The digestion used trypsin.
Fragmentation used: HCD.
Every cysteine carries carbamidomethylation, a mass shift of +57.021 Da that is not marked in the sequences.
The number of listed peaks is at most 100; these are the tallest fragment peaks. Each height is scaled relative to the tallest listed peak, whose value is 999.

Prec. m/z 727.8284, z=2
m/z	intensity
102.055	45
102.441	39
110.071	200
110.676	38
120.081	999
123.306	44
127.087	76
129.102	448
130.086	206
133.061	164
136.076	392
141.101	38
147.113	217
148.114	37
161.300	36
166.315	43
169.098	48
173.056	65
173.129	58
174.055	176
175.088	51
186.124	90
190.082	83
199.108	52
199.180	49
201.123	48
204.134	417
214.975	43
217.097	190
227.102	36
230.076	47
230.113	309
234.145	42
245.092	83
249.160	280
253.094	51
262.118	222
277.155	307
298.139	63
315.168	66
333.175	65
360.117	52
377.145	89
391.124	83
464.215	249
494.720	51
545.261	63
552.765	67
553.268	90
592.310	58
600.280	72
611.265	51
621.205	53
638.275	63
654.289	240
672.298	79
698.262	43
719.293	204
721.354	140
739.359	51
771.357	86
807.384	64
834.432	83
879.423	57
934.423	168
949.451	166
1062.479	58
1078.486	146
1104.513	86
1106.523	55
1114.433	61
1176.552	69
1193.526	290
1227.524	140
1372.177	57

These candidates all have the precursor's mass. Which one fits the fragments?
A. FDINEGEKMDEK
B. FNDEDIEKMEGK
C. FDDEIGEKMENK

B, FNDEDIEKMEGK. A count of matched b and y ions gives 2 for A, 13 for B and 3 for C.

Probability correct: 99%
Assignments: 120.081: immonium F | 129.102: y1-18 | 204.134: y2 | 1193.526: y10 | 464.215: y4 | 654.289: y11^2+ | 262.118: b2 | 147.113: y1 | 130.086: y1-17 | 949.451: y8 | 1078.486: y9 | 721.354: y6 | 186.124: y2-18 | 377.145: b3 | 834.432: y7 | 245.092: b2-17 | 315.168: y3-18 | 333.175: y3 | 592.310: y5 | 621.205: b5 | 360.117: b3-17 | 102.055: immonium E